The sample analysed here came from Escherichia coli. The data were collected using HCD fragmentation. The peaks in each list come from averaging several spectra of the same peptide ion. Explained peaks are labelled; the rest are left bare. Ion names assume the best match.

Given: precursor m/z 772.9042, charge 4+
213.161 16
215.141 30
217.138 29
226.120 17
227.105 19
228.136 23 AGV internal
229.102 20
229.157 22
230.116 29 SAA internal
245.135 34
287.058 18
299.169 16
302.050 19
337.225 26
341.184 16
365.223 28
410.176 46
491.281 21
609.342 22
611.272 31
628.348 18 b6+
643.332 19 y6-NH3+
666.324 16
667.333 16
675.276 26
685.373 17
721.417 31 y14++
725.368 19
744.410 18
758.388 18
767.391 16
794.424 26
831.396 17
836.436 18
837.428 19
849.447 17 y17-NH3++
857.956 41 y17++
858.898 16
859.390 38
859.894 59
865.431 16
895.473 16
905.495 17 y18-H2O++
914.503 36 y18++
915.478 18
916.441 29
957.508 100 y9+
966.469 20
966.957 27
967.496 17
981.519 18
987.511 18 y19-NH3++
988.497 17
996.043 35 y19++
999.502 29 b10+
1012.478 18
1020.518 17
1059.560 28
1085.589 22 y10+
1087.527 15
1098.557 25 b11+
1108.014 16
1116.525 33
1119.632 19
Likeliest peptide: AQFPALQDAGVYLDSAATALKPEAVVEASR
Conf.: 0.90
Molecular formula: C137H218N36O45
Explained intensity: 30%
Cleavages seen: 8 of 29